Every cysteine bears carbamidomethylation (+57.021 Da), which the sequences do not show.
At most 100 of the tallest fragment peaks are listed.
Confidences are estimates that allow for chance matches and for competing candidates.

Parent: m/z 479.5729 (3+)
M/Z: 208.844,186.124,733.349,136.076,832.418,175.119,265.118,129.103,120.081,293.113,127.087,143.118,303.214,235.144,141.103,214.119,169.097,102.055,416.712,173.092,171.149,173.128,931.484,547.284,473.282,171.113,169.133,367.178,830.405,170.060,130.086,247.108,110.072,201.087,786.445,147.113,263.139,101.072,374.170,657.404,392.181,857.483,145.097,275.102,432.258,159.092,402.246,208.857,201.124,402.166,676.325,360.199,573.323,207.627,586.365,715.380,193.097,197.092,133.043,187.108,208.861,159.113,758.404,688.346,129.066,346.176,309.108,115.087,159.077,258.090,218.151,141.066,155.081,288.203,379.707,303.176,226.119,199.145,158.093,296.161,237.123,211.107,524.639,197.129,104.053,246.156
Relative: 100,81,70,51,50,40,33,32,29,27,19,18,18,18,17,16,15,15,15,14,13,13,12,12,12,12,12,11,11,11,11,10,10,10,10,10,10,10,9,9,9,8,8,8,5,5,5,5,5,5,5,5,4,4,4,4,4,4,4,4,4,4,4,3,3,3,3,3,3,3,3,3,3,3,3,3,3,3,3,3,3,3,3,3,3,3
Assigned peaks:
ion	m/z
immonium E	102.06
immonium Y	136.08
y1-NH3	158.09
y1	175.12
a2	186.12
b2-NH3	197.09
y3-H2O++	207.63
b2	214.12
y2	303.21
y6++	367.18
VEY-H2O internal	374.17
VEY internal	392.18
y7++	416.71
y3	432.26
y4	547.28
y5	676.33
y6	733.35
y7	832.42
y8	931.48
Suggested sequence: NVEYVVGEDEKR
Assignment confidence: confident, 99%
Modifications: none
Chemical formula: C61H97N17O23
Calculated mass: 1435.6943 Da
Share of listed intensity explained: 40%
Bond coverage: 9 of 11

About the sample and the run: The biological source of the sample is Macrostomum lignano. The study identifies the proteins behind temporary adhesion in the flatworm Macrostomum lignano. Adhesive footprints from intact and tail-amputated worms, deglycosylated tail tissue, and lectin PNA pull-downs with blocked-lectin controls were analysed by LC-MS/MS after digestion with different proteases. Sample details: strain: DV1; material: tail tissue; extract: deglycosylated. Enzymatic digestion was performed using trypsin. The instrument in this experiment was Q Exactive; ions were fragmented by HCD.